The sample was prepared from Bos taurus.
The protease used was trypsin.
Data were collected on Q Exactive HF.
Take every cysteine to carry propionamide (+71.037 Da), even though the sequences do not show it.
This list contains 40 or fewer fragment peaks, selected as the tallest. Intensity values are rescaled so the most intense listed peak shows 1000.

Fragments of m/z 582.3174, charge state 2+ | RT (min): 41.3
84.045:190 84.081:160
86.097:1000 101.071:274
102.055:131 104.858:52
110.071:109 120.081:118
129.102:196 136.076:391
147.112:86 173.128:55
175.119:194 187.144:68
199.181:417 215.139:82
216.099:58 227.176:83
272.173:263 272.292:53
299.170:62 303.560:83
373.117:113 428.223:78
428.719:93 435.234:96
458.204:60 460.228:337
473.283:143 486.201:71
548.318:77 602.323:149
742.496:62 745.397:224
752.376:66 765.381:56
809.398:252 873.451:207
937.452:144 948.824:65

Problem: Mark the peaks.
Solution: 175.119 is y1 +R, 272.173 is y2 +P, 435.234 is y3 +Y, 548.318 is y4 +L, 752.376 is y6 +GM[Oxidation], 809.398 is y7 +G, 937.452 is y8 +Q, 227.176 is b2 +LL, 745.397 is y7-CH4SO, 199.181 is a2, 299.170 is internal-LQG, 84.045 is imm(Q-NH3), 86.097 is imm(L/I), 101.071 is imm(Q), 136.076 is imm(Y)

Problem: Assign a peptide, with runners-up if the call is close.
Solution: LLQGGM[Oxidation]LYPR
Conf.: confident, 99%

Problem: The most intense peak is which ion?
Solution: m/z 86.097: imm(L/I), the immonium ion of leucine or isoleucine.